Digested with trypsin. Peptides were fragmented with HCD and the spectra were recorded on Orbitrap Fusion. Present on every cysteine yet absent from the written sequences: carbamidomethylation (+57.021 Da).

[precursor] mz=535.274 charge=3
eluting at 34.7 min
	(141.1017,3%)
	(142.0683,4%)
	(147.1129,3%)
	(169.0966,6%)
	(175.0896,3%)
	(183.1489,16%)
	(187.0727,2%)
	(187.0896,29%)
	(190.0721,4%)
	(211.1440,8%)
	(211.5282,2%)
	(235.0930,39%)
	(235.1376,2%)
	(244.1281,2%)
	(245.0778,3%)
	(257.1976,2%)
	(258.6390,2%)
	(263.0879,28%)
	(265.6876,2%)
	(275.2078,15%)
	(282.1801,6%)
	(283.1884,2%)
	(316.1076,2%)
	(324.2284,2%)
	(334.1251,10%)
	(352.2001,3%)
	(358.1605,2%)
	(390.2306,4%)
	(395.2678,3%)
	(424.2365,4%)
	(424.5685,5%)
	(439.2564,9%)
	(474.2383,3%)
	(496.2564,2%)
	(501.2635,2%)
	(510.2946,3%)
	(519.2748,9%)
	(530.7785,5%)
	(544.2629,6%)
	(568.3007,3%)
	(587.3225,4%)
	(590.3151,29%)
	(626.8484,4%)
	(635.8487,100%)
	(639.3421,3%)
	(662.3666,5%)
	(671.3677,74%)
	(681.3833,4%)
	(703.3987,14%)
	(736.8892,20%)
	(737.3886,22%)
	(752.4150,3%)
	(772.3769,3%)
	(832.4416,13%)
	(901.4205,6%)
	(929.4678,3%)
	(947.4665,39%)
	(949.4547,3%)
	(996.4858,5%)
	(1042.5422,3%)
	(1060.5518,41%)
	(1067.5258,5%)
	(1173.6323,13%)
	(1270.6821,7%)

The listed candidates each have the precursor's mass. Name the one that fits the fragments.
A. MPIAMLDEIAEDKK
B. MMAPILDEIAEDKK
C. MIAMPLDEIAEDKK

B, that is, MMAPILDEIAEDKK.

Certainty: secure, 99%
Peak assignments: 635.85 (y11^2) | 671.37 (y12^2) | 1060.55 (y9) | 235.09 (a2) | 947.47 (y8) | 590.32 (y5) | 263.09 (b2) | 737.39 (y13^2+i) | 736.89 (y13^2) | 183.15 (int PI-28) | 275.21 (y2) | 703.40 (y6) | 1173.63 (y10) | 832.44 (y7) | 334.13 (b3) | 519.27 (y4) | 439.26 (int PILD) | 211.14 (int PI) | 1270.68 (y11) | 901.42 (b8) | 544.26 (b5) | 282.18 (int API) | 169.10 (int AP) | 530.78 (y9^2) | 424.57 (y11^3+i) | 662.37 (y12-18^2) | 1067.53 (b10-18) | 996.49 (b9-18) | 626.85 (y11-18^2) | 424.24 (y11^3) | 587.32 (y10^2) | 681.38 (int PILDEI) | 390.23 (y3) | 772.38 (b7) | 1042.54 (y9-18) | 245.08 (b2-18) | 568.30 (int PILDE) | 147.11 (y1) | 141.10 (int AP-28) | 474.24 (y8^2) | 352.20 (y6^2) | 639.34 (b6-18) | 395.27 (int APIL) | 244.13 (int DK) | 324.23 (int PIL) | 257.20 (y2-18) | 501.26 (y4-18) | 358.16 (int LDE)